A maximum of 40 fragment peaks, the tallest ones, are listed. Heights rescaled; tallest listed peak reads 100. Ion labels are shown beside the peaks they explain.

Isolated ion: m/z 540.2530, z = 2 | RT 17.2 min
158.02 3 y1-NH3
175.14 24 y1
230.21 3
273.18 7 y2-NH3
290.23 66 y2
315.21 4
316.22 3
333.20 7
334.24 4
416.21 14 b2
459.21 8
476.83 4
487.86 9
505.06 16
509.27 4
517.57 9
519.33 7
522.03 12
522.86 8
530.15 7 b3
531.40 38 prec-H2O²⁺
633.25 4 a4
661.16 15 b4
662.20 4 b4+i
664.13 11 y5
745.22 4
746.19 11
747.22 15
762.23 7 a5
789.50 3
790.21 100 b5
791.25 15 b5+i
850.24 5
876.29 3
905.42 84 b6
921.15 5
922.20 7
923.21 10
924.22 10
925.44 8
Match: (+229.16)-GENMEDR, 98%
Modified residues: a TMT 6/10/11-plex tag on the N-terminus | Backbone bonds with an ion: 5 of 6 | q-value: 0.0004 | Source protein: Hepatoma-derived growth factor-related protein 2 (Hdgfl2, Q3UMU9) | Location: 606-612 | Species: Mus musculus | Stretches of unproven order: G1-E2

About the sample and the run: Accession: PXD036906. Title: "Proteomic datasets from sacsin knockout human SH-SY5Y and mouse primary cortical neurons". The sample under study is from Mus musculus. The study asks how loss of sacsin, the protein mutated in the inherited cerebellar ataxia ARSACS, causes cellular deficits. Sacsin knockout and wild type human SH-SY5Y cells and mouse primary cortical neurons were profiled by proteome, phosphoproteome, kinome and surfaceome analyses. The single run here is a TMT-multiplexed primary neuron proteome search result that combines both genotypes. Digest: trypsin. Fragmentation method: CID. MS2 resolution: low (0.5 m/z tolerance).